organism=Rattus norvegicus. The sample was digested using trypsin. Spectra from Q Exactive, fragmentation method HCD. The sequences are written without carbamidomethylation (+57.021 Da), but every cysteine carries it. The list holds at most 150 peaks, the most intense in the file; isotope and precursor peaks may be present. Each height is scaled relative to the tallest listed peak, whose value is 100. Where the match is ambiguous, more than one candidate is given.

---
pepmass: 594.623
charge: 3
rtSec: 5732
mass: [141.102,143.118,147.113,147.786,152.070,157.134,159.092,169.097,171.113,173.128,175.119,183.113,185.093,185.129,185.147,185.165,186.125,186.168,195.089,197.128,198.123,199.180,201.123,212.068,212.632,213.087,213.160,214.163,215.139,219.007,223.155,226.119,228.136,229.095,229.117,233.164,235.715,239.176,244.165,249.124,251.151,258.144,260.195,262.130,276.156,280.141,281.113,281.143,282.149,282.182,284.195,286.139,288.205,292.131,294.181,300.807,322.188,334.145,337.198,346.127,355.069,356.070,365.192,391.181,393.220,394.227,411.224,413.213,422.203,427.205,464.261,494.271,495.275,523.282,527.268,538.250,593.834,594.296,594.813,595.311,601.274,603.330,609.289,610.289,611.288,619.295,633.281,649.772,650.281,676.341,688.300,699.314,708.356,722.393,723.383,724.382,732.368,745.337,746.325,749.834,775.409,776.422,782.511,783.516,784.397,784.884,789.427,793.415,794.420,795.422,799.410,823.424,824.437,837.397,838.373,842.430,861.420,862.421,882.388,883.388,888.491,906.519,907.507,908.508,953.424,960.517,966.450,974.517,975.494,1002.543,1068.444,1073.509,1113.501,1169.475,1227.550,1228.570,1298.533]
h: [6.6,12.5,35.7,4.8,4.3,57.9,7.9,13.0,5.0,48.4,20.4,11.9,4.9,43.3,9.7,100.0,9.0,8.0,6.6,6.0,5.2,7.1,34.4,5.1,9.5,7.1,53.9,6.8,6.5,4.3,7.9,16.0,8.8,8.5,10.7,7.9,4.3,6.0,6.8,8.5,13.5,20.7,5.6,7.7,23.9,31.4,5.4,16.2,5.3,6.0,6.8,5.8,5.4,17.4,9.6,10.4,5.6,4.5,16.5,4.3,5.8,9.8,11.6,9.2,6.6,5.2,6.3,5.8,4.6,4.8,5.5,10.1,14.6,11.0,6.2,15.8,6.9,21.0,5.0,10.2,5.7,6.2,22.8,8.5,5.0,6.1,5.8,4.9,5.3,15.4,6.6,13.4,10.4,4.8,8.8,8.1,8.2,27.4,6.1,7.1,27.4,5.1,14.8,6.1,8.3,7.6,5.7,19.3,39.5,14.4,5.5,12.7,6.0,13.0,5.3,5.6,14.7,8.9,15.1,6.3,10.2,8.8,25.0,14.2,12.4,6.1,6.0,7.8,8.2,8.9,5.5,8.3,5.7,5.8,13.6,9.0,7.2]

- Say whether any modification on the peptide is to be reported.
  None.

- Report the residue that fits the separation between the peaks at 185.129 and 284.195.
  Observed 99.066, residue mass 99.068, matched to valine (V).

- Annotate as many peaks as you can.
  147.113: y1+ +K, 294.181: y2+ +F, 601.274: y4+ +FC, 688.300: y5+ +S, 745.337: y6+ +G, 882.388: y7+ +H, 953.424: y8+ +A, 1068.444: y9+ +D, 1169.475: y10+ +T, 1298.533: y11+ +E, 649.772: y11++, 699.314: y12++ +V, 749.834: y13++ +T, 185.129: b2+ +AL, 284.195: b3+ +V, 157.134: a2+, 883.388: y7+ isotope

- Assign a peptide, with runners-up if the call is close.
  ALVTVETDAHGSFCFK (prob. 0.99)

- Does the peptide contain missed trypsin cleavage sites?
  Missed cleavages: none.

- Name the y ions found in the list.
  y1, y2, y4, y5, y6, y7, y8, y9, y10, y11, y12 and y13.